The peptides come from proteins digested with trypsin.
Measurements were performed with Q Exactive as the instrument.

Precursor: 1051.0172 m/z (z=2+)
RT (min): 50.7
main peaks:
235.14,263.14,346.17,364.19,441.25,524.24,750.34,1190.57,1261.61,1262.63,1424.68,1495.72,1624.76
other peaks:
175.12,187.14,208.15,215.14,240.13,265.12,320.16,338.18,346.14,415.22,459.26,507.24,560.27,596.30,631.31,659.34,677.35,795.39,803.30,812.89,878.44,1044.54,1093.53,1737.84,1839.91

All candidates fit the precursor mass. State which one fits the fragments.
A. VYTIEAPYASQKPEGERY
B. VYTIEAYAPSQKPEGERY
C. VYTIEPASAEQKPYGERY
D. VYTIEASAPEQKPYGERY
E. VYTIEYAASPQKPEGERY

B

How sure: 0.99
Ion assignments:
- y10, 1190.57
- y11, 1261.61
- y12, 1424.68
- y6, 750.34
- y13, 1495.72
- y14, 1624.76
- b3-H2O, 346.17
- b3, 364.19
- b2, 263.14
- a2, 235.14
- y4, 524.24
- internal PSQK, 441.25
- y11++, 631.31
- y9, 1093.53
- internal TI-CO, 187.14
- y7, 878.44
- b6-H2O, 659.34
- y15, 1737.84
- internal TIEA, 415.22
- internal YT, 265.12
- internal YTIE, 507.24
- internal TI, 215.14
- b6, 677.35
- y14++, 812.89
- b4-H2O, 459.26
- y2, 338.18